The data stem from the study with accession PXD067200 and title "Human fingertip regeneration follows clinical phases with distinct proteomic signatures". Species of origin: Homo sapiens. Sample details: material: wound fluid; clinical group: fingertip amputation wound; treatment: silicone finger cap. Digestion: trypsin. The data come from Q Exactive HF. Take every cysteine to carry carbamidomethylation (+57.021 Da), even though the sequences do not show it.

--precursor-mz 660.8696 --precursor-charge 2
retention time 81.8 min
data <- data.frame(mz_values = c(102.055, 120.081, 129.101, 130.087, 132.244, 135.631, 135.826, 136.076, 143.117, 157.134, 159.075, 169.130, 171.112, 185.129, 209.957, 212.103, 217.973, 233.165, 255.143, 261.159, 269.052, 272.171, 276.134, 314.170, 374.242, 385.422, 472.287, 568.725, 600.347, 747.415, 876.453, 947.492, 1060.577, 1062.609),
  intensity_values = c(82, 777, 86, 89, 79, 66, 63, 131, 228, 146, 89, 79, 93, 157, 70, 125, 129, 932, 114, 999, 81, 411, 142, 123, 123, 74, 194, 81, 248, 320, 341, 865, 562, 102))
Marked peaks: 272.17 = y2; 472.29 = y4; 600.35 = y5; 747.42 = y6; 876.45 = y7; 947.49 = y8; 1060.58 = y9; 261.16 = b2; 374.24 = b3; 255.14 = y2-NH3; 233.17 = a2; 157.13 = internal LA-CO; 185.13 = internal LA; 276.13 = internal FQ; 314.17 = internal LAE; 102.06 = E immonium; 120.08 = F immonium
Peptide call: LFLAEFQSIPR (0.99)
Mods: none
Mass error: +0.7 ppm
Share of listed intensity explained: 80%
Cleavages seen: 7 of 10
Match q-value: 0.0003
Neutral mass: 1319.725 Da
Order not fixed by the main ion series: L1-F2, S8-I9, P10-R11